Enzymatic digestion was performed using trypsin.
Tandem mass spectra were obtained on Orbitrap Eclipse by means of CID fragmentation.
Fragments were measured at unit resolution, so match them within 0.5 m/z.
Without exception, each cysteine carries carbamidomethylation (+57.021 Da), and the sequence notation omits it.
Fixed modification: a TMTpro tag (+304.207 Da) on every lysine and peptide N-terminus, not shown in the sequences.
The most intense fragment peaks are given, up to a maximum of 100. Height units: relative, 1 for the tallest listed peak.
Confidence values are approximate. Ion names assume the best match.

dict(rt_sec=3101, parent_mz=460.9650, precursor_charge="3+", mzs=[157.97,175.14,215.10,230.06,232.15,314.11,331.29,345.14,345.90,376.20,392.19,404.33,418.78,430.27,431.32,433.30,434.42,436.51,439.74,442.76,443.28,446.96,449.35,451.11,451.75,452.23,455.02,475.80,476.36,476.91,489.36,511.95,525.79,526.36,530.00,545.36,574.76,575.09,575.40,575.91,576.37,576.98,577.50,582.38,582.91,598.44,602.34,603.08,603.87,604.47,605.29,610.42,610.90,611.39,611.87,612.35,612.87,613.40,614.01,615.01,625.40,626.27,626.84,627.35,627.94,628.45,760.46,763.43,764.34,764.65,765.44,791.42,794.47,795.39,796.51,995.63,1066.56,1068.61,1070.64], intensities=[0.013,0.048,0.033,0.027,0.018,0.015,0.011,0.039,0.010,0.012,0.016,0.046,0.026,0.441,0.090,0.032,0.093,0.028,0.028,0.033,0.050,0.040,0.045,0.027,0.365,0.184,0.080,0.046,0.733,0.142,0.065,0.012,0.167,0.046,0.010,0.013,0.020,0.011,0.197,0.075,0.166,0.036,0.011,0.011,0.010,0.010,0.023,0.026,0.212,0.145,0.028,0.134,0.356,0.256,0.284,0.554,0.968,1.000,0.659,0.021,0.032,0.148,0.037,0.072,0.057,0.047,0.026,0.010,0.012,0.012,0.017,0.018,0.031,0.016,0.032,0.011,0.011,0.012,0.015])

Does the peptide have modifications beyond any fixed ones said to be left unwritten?
Nope.

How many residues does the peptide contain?
Peptide length = 7 residues.

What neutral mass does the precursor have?
1379.873 Da [(m/z − 1.00728) × 3].

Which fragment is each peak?
175.14 (y1+); 430.27 (y4+); 489.36 (y6++); 404.33 (b1+); 418.78 (b2++); 476.36 (b3++); 525.79 (b4++); 575.40 (b5++); 603.87 (b6++); 215.10 (y2-NH3+); 431.32 (y4+ isotope)

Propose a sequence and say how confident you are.
VKDVVGR (99%)

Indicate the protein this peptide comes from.
DUF2252 domain-containing protein (J4032_26490, A0ABY3WPH3), residues 247 to 253; number of other genes with the same peptide: 1.

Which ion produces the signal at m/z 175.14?
m/z 175.14: y1+, the last residue (R), charge 1+.

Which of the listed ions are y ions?
y1, y4 and y6.